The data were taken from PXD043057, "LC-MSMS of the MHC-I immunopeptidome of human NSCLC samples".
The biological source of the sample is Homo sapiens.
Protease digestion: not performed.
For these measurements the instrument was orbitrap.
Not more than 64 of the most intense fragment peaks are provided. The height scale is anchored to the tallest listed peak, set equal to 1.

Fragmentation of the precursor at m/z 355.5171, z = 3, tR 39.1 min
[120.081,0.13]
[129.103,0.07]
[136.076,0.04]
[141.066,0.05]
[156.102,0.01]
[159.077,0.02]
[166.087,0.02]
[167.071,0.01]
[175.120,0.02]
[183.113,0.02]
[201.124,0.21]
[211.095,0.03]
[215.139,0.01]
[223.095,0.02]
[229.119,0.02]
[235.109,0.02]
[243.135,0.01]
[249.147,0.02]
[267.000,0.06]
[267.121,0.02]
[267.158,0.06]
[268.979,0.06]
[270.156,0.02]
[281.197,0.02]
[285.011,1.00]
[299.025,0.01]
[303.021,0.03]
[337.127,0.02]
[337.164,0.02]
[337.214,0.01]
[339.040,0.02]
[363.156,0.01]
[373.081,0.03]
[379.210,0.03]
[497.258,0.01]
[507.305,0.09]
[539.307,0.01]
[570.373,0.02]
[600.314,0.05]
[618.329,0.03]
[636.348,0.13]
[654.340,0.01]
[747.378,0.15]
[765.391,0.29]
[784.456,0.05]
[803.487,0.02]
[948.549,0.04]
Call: ADIEEKRGF (prob. 99%)
Modified residues: none
Chemical formula: C46H73N13O16
Matched intensity: 28%
Bonds covered: 6 of 8
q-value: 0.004
Protein: Neutrophil cytosol factor 4 (NCF4, Q15080)
Position in protein: 27-35
Organism: Homo sapiens
Measured neutral mass: 1063.529 Da
Order not fixed by the main ion series: D2-I3, R7-G8
Peak annotations: 765.391 y6+ | 747.378 y6-H2O+ | 636.348 y5+ | 120.081 imm(F) | 507.305 y4+ | 379.210 y3+ | 159.077 a2+ | 166.087 y1+ | 497.258 y8++